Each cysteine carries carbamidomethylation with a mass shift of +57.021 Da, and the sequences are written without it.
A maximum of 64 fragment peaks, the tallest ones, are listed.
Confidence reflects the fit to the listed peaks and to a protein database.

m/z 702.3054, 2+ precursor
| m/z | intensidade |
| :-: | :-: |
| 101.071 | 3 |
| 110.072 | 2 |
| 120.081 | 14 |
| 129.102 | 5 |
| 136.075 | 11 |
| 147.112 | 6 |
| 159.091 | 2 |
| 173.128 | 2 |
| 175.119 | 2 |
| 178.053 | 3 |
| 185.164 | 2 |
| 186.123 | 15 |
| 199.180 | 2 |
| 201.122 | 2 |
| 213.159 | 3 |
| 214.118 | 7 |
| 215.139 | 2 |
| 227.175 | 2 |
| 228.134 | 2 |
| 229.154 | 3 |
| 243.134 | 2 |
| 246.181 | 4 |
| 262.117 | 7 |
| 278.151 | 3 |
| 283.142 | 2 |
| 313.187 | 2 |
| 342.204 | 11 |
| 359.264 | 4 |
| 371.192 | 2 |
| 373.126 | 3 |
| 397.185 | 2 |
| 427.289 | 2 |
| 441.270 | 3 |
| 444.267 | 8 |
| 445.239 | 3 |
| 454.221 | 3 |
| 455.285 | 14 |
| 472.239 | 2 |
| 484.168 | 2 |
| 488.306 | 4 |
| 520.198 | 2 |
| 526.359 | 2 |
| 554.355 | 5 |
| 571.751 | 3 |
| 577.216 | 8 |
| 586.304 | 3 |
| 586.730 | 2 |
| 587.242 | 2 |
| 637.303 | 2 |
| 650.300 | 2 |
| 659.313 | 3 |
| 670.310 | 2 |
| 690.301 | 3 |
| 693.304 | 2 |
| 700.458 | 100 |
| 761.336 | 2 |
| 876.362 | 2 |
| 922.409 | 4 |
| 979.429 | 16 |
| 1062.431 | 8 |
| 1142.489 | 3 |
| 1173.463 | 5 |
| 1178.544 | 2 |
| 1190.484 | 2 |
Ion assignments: 147.11: y_1+ +K, 278.15: y_2+ +M, 922.41: y_8+, 979.43: y_9+ +G, 1142.49: y_10+ +Y, 571.75: y_10++, 262.12: b_3+ +GGF, 129.10: y_1-H2O+, 693.30: precursor-H2O++, 120.08: immonium F, 136.08: immonium Y
Possible identities:
#1 GGFYGGCNEALMK [80%]

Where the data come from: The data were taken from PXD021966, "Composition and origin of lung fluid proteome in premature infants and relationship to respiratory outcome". The sample comes from Homo sapiens. Sample details: material: tracheal aspirate; clinical group: intubated premature infant with lung injury. Protease: trypsin. The instrument was Q Exactive, and the fragmentation method was HCD.